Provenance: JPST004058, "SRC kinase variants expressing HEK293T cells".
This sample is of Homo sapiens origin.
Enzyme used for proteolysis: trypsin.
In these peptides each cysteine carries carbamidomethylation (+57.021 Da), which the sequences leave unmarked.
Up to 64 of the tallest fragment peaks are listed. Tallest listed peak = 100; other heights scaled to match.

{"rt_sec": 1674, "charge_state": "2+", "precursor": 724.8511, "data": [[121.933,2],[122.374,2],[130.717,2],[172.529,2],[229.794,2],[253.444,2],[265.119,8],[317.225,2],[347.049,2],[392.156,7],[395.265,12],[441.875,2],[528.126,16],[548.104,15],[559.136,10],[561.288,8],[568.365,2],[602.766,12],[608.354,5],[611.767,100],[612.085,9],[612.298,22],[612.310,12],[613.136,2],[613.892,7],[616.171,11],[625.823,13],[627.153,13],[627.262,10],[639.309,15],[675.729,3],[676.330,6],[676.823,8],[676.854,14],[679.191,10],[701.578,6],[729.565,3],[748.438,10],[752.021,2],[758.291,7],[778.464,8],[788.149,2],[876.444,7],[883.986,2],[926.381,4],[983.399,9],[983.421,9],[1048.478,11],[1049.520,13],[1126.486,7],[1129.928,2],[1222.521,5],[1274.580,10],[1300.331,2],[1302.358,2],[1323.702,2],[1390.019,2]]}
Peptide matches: {"LLPAAGPAGGEPY(ph)R": "very strong, 99%"}
Calculated monoisotopic mass: 1447.6861 Da; Mass error: +1.1 ppm; Explained intensity: 35%; Cleavages seen: 7 of 13; Organism: Homo sapiens; Order not fixed by the main ion series: P3-A4, P7-A8, G10-Y13
Assigned peaks:
| m/z | ion |
|---|---|
| 395.265 | b4 |
| 602.766 | y12-18^2 |
| 611.767 | y12^2 |
| 748.438 | b9 |
| 758.291 | y6 |
| 926.381 | y8 |
| 983.399 | y9 |
| 1222.521 | y12 |
| 1274.580 | b13 |